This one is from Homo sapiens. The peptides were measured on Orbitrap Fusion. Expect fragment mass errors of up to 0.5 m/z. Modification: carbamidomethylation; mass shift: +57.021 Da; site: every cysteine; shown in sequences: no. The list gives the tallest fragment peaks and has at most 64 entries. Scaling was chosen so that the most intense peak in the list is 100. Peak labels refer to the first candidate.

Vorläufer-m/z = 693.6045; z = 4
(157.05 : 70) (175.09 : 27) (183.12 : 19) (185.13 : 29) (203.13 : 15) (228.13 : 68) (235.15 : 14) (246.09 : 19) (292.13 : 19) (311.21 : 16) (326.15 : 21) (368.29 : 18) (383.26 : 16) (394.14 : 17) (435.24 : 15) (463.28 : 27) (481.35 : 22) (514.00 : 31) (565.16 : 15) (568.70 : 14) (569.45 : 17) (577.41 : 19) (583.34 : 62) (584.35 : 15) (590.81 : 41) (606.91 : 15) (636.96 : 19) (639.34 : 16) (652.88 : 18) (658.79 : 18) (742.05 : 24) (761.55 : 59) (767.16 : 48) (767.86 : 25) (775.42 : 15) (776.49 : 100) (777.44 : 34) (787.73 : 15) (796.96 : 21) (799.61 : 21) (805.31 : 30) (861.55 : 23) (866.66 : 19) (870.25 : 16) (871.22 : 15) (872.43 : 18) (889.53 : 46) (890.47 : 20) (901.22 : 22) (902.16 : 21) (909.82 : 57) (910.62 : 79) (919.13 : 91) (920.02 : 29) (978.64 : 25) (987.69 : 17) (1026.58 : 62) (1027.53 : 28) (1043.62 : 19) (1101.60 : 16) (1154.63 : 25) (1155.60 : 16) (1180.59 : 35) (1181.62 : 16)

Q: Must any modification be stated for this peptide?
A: Yes; oxidation on M4, a heavy SILAC label on K21 and a heavy SILAC label on R26.

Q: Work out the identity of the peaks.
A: 185.13: y1; 583.34: y5; 292.13: y5^2; 776.49: y7; 889.53: y8; 1026.58: y9; 514.00: y9^2; 1154.63: y10; 157.05: b2; 228.13: b3; 872.43: y24^3 or y8-NH3; 584.35: y5 isotope; 777.44: y7 isotope; 890.47: y8 isotope; 1027.53: y9 isotope; 1155.60: y10 isotope

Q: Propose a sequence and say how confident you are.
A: GVAM[Oxidation]NPVEHPFGGGNHQHIGK[Label:13C(6)15N(2)]PSTIR[Label:13C(6)15N(4)] 0.85; else GVAMNPVEHPFGGGNH[Oxidation]QHIGK[Label:13C(6)15N(2)]PSTIR[Label:13C(6)15N(4)] 0.10
Same sequence; the site is what is uncertain.

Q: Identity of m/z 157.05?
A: m/z 157.05 is labelled b2, which refers to the first 2 residues (GV), charge 1+.

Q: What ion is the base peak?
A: m/z 776.49 is y7: the last 7 residues (GKPSTIR), charge 1+.

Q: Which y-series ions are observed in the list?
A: y1, y5, y7, y8, y9 and y10.